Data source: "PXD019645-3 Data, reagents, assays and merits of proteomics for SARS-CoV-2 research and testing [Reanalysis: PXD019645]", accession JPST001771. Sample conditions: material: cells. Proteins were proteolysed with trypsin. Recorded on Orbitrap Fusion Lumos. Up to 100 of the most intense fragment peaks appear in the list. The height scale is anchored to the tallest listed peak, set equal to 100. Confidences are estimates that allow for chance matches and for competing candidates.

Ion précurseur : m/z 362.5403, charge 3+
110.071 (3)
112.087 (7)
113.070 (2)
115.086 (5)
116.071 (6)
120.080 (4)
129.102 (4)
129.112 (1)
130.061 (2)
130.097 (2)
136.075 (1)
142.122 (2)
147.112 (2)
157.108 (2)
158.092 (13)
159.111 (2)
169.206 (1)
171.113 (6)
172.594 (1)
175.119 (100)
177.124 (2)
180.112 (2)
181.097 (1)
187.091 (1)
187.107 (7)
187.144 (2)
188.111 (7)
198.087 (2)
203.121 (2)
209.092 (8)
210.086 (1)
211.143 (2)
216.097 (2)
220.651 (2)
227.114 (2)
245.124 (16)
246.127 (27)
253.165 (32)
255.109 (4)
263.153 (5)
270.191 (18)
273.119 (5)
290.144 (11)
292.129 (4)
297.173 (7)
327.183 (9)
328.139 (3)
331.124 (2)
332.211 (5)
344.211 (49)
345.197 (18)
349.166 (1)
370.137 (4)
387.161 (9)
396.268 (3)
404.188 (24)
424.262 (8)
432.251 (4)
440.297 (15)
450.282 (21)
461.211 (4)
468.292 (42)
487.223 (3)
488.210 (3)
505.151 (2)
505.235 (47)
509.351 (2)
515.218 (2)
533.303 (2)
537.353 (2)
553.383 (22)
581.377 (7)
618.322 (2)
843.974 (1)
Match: LRPTITNDR
Est. probability: 99%
Mods: none
Formula: C45H80N16O15
Error: +0.2 ppm
Matched intensity: 60%
Precursor neutral mass: 1084.599 Da
Residues whose order the peaks leave open: L1-R2, P3-T4
Identified fragments: 175.119 y1, 290.144 y2, 404.188 y3, 505.235 y4, 618.322 y5, 270.191 b2, 468.292 b4, 581.377 b5, 157.108 y1-H2O, 158.092 y1-NH3, 273.119 y2-NH3, 387.161 y3-NH3, 487.223 y4-H2O, 488.210 y4-NH3, 253.165 b2-NH3, 450.282 b4-H2O, 440.297 a4, 553.383 a5, 198.087 int TN-H2O, 216.097 int TN, 331.124 int TND, 112.087 imm R-NH3, 129.112 imm R